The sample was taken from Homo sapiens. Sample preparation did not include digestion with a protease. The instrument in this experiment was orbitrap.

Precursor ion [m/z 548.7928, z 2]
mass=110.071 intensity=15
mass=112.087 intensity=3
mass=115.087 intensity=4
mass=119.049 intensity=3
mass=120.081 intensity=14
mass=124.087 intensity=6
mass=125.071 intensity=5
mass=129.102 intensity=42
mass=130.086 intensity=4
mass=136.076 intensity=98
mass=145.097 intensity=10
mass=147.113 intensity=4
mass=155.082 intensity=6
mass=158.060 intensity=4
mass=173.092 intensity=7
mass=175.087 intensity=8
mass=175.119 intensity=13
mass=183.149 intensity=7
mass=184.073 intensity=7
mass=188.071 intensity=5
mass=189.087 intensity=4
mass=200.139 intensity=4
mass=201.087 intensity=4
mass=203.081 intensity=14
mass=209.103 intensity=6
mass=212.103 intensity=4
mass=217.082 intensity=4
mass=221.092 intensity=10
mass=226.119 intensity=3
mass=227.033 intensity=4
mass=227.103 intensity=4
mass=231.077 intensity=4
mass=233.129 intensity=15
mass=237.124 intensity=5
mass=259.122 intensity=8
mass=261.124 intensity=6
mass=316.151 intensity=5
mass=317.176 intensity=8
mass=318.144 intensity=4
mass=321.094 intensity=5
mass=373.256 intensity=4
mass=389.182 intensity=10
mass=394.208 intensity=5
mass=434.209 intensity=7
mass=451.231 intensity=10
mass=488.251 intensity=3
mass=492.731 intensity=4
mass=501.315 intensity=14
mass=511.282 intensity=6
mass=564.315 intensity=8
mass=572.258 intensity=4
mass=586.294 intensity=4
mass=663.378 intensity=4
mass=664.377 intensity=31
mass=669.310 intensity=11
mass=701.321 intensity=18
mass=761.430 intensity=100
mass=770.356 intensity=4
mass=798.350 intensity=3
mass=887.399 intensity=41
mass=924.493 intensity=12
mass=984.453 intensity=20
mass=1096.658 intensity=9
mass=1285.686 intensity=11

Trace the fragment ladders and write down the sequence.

Precursor at m/z 548.7928 and 2+, hence neutral mass 1095.571 Da.

From the C-terminus, the y series, with water plus one proton (19.018) as its origin:
y1 175.119: +156.101 = R
y3 373.256: +198.137 = perhaps V + V
y4 501.315: +128.059 = Q
y5 664.377: +163.062 = Y
y6 761.430: +97.053 = P
y7 924.493: +163.063 = Y
What is left from the last y ion to MH+: 172.09 = a gap, perhaps A + T

That gives [172.09]YPYQ[198.137]R; these steps do not settle the rest.

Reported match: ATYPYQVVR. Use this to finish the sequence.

Gap 172.09 -> AT (172.085)
Gap 198.137 -> VV (198.137)
The whole peptide comes to 1095.571 Da, against 1095.571 measured.

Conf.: very strong, 99%
Fragment annotation: Imm-R-NH3 = 112.087, Imm-Y = 136.076, a2 = 145.097, b2-H2O = 155.082, b2 = 173.092, y1 = 175.119, internal YP-CO = 233.129, internal YP = 261.124, b3-H2O = 318.144, y3 = 373.256, internal PYQ = 389.182, internal PYQV = 488.251, y4 = 501.315, y5 = 664.377, y6 = 761.430, y7 = 924.493